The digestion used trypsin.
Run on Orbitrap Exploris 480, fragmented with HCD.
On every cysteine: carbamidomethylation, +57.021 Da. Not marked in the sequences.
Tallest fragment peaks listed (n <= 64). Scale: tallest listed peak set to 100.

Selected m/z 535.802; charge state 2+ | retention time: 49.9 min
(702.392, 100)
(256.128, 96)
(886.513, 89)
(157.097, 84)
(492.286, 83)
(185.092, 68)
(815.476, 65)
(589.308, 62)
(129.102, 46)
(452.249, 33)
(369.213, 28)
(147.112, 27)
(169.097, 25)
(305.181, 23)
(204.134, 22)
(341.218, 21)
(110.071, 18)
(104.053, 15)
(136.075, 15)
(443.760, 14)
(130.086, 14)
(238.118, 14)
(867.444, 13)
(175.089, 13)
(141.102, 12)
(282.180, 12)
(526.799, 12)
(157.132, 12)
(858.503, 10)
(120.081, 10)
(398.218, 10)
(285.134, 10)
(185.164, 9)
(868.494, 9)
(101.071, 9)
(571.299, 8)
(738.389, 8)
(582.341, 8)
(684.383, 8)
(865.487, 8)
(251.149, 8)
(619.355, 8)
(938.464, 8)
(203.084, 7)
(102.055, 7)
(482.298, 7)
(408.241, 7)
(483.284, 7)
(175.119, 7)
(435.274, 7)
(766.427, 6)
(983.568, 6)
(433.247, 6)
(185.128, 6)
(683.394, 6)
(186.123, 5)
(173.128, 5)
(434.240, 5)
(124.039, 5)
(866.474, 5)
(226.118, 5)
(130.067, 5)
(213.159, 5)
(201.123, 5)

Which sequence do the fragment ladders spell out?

Precursor neutral mass is 1069.589 Da (m/z 535.802, charge state 2+).

y ladder, starting at 19.018 for water plus a proton, read from the C-terminus:
y1 147.112: +128.094 = K
y2 204.134: +57.022 = G
y3 305.181: +101.047 = T
y4 452.249: +147.068 = F
y5 589.308: +137.059 = H
y6 702.392: +113.084 = L/I
y7 815.476: +113.084 = L/I
y8 886.513: +71.037 = A
y9 983.568: +97.055 = P
Difference between MH+ and the last y ion: 87.03 = S

Starting from a proton (1.007), the b series reads from the N-terminus:
b2 185.092: +184.085 = maybe P + S; order not shown
b3 256.128: +71.036 = A
b4 369.213: +113.085 = L/I
b5 482.298: +113.085 = L/I
b6 619.355: +137.057 = H
b7 766.427: +147.072 = F
Step from the last b ion to MH+ less water: 286.16 = an unassigned stretch

It matches SPAIIHFTGK, which is 1069.592 Da by calculation. Telling L from I takes more than these masses.

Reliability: 99%
Assignments:
702.392 y6
256.128 b3
886.513 y8
157.097 a2
492.286 y9^2+
185.092 b2
815.476 y7
589.308 y5
129.102 y1-H2O
452.249 y4
369.213 b4
147.112 y1
169.097 int PA
305.181 y3
204.134 y2
341.218 a4
110.071 immonium H
443.760 y8^2+
130.086 y1-NH3
238.118 b3-H2O
141.102 int PA-CO
282.180 int PAI
526.799 prec-H2O^2+
157.132 int AI-CO
120.081 immonium F
398.218 int IHF
285.134 int HF
868.494 y8-H2O
571.299 y5-H2O
684.383 y6-H2O
251.149 int IH
619.355 b6
482.298 b5
408.241 y7^2+
483.284 y9-H2O^2+
435.274 int AIIH
766.427 b7
983.568 y9
185.128 int AI
186.123 y2-H2O
434.240 b8^2+